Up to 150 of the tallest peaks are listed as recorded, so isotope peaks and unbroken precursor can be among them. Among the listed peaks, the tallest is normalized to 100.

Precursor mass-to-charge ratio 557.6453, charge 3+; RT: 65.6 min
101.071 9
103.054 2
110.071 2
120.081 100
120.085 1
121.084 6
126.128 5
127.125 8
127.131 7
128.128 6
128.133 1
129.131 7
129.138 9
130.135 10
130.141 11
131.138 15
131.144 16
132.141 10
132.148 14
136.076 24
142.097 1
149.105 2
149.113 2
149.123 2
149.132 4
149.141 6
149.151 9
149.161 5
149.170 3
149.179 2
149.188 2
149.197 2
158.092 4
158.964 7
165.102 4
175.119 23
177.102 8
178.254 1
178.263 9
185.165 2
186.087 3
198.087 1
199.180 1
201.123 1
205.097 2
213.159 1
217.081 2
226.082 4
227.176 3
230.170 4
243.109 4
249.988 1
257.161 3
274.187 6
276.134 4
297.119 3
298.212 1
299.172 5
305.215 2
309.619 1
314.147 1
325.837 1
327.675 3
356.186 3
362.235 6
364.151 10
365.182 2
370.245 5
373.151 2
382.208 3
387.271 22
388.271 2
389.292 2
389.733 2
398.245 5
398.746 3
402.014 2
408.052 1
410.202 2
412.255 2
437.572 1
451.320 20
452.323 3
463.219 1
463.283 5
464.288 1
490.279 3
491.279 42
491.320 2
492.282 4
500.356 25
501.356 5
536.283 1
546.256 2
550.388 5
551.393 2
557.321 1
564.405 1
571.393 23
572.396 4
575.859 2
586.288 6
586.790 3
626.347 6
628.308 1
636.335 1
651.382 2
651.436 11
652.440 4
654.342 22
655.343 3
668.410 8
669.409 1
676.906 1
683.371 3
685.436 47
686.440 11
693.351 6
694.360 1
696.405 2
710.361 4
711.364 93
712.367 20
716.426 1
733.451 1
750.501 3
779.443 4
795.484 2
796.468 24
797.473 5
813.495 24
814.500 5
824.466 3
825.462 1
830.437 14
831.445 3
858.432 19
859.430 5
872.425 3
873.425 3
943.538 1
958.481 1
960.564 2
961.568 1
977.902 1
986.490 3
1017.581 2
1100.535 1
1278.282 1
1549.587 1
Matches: {"(tmtpro)-GEYGFQNAILVR": 0.80, "(tmtpro)-GEYGFQNALIVR": 0.15}
Precursor neutral mass: 1669.914 Da
Annotation for the first candidate: y1 175.119, y2 274.187, y3 387.271, y4 500.356, y5 571.393, y6 685.436, y7 813.495, y8 960.564, y9 1017.581, b1 362.235, b2 491.279, b3 654.342, b4 711.364, b5 858.432, b6 986.490, b7 1100.535, y1-NH3 158.092, y2-NH3 257.161, y3-NH3 370.245, y6-NH3 668.410, y7-NH3 796.468, y8-NH3 943.538, b3-H2O 636.335, b4-H2O 693.351, a2 463.283, a3 626.347, a4 683.371, a5 830.437, internal GF-CO 177.102, internal LV-CO 185.165, internal NA 186.087, internal IL-CO 199.180, internal GF 205.097, internal LV 213.159, internal IL 227.176, internal QN 243.109, internal FQ 276.134, internal AIL 298.212, internal NAI 299.172, internal QNA 314.147, internal NAIL 412.255, Imm-Q 101.071, Imm-F 120.081, Imm-Y 136.076, cleaved tag 305.215, tag reporter 126.128, tag reporter 127.125, tag reporter 127.131, tag reporter 128.128, tag reporter 128.133, tag reporter 129.131, tag reporter 129.138, tag reporter 130.135, tag reporter 130.141, tag reporter 131.138, tag reporter 131.144, tag reporter 132.141, tag reporter 132.148, Imm-F isotope 121.084, y3 isotope 388.271, a2 isotope 464.288, b2 isotope 492.282, y4 isotope 501.356, y5 isotope 572.396, b3 isotope 655.343, y6-NH3 isotope 669.409, y6 isotope 686.440, b4-H2O isotope 694.360, b4 isotope 712.367, y7-NH3 isotope 797.473, y7 isotope 814.500, a5 isotope 831.445, b5 isotope 859.430, y8 isotope 961.568

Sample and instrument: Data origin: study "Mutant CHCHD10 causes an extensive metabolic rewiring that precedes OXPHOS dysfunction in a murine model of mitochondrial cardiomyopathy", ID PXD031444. Organism: Mus musculus. Conditions of this sample: material: heart. The sample was digested using trypsin. The peptide ions were fragmented by HCD; the mass spectrometer was Orbitrap Fusion Lumos.